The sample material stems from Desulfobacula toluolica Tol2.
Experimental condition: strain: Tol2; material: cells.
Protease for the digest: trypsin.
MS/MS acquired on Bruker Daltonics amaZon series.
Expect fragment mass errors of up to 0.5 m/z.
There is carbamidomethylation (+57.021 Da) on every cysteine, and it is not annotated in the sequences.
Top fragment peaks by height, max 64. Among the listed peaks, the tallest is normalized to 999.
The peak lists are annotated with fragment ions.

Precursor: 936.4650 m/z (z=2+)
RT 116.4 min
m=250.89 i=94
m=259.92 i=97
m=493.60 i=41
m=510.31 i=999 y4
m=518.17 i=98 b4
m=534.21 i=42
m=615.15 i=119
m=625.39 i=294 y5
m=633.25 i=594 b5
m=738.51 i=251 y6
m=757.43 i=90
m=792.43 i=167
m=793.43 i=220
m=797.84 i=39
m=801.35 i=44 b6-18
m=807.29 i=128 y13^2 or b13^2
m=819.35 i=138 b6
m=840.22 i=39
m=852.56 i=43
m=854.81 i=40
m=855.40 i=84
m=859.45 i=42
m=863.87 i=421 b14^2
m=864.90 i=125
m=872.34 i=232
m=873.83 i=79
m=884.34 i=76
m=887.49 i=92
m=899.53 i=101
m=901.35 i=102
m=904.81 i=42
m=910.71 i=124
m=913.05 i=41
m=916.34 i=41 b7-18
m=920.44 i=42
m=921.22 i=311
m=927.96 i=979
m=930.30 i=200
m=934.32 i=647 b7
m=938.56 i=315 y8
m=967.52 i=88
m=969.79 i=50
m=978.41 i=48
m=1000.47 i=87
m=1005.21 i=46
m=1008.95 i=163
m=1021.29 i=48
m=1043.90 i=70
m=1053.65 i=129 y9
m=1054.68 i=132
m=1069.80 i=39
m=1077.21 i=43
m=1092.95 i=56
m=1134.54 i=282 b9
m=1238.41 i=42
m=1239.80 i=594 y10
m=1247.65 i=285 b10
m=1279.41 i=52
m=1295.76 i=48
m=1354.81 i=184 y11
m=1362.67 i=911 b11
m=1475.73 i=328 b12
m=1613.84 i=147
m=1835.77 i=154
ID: MKEEDWDSIIDIHLK
Confidence: 85%
Runners-up: KMEEDWDSIIDIHLK (15%)
PTMs: none
Precursor mass error: +1.0 ppm
Share of listed intensity explained: 57%
Bond coverage: 9 of 14
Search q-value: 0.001
Source protein: BzdZ: predicted dehydrogenase (bzdZ, K0NHX5)
Location: 102-116
Organism: Desulfobacula toluolica